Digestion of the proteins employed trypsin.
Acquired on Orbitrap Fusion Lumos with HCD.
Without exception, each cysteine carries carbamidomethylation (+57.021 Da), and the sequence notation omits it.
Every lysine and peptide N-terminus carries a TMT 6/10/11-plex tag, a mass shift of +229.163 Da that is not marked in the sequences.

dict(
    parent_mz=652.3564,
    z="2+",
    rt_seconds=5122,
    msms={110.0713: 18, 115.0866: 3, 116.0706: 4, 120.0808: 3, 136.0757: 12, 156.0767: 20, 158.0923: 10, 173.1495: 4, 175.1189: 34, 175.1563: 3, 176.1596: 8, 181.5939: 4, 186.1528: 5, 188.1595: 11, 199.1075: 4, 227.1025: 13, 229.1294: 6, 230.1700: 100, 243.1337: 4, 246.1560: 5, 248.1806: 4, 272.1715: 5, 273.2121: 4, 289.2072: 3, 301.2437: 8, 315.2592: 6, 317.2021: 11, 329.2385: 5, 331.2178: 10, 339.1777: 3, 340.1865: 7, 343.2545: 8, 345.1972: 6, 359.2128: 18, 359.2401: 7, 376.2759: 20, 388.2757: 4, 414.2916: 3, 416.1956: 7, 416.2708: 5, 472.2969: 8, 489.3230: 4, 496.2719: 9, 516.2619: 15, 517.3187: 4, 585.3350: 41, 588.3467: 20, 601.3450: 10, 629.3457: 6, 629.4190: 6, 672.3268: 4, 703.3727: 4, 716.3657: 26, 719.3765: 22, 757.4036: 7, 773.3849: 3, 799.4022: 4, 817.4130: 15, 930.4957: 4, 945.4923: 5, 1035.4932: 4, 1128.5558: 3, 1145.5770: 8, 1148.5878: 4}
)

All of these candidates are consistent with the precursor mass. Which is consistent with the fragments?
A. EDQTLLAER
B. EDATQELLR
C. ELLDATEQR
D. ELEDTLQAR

Select D (ELEDTLQAR). Matching the b and y ions to the spectrum gives 3 for A, 3 for B, 4 for C and 11 for D.

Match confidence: confident
Fragment annotation: 175.1189 -> y1, 246.1560 -> y2, 588.3467 -> y5, 703.3727 -> y6, 945.4923 -> y8, 359.2128 -> b1, 472.2969 -> b2, 601.3450 -> b3, 716.3657 -> b4, 817.4130 -> b5, 930.4957 -> b6, 158.0923 -> y1-NH3, 229.1294 -> y2-NH3, 799.4022 -> b5-H2O, 331.2178 -> a1, 230.1700 -> whole tag